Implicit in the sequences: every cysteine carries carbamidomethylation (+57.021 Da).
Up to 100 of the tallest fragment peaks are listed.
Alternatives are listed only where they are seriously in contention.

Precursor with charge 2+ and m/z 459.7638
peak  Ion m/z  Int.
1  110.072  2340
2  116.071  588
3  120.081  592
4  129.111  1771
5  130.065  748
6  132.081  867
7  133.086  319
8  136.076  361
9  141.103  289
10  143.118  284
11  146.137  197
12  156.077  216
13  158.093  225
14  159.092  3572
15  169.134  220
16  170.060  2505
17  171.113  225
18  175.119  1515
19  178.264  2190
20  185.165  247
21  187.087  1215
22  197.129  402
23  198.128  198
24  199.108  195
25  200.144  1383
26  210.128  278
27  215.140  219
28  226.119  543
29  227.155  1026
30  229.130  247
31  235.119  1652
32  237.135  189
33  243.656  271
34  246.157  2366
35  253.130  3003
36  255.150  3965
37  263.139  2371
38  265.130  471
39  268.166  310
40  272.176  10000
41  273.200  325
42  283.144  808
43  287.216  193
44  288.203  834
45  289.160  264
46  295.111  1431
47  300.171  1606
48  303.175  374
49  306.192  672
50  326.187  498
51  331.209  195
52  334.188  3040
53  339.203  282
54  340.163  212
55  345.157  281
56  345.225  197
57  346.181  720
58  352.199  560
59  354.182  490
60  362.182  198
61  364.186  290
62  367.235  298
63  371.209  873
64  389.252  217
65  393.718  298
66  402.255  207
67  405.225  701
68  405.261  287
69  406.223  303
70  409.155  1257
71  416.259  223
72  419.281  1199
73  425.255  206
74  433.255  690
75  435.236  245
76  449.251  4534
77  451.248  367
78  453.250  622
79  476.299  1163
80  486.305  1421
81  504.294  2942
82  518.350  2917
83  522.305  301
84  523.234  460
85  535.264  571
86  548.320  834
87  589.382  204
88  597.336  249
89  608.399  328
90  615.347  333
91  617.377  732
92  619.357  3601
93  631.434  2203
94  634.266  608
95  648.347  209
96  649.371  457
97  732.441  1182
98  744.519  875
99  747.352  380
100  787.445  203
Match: WIAVPVHP
Assignment confidence: 99%
Theoretical neutral mass: 917.5123 Da; Precursor error: +0.8 ppm; Intensity explained: 40%; Protein: Hypothetical conserved protein (RHE_CH02271, Q2K7Y5); Measured neutral mass: 917.513 Da; Order not shown by the fragments: none
What each peak is: 110.07 is imm(H); 116.07 is y1; 159.09 is imm(W); 235.12 is y2-H2O; 253.13 is y2; 268.17 is AVP internal; 272.18 is a2; 300.17 is b2; 334.19 is y3-H2O; 352.20 is y3; 367.24 is AVPV internal; 371.21 is b3; 433.26 is VPVH internal; 449.25 is y4; 451.25 is precursor-NH3 2+; 548.32 is y5; 619.36 is y6; 732.44 is y7

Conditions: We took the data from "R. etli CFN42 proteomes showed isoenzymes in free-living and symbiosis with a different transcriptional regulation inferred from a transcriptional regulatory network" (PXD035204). Taxon: Rhizobium etli CFN 42. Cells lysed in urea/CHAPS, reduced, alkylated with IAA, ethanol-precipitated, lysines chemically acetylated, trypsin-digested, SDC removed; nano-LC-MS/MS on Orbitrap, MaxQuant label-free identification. Recorded for this sample: strain: CFN42; material: free-living cells; setting: free-living culture; time: 6 h growth; medium: minimal medium with ammonium chloride and succinate. The proteins underwent trypsin digestion. The mass spectrometer used was LTQ, with HCD as the fragmentation method.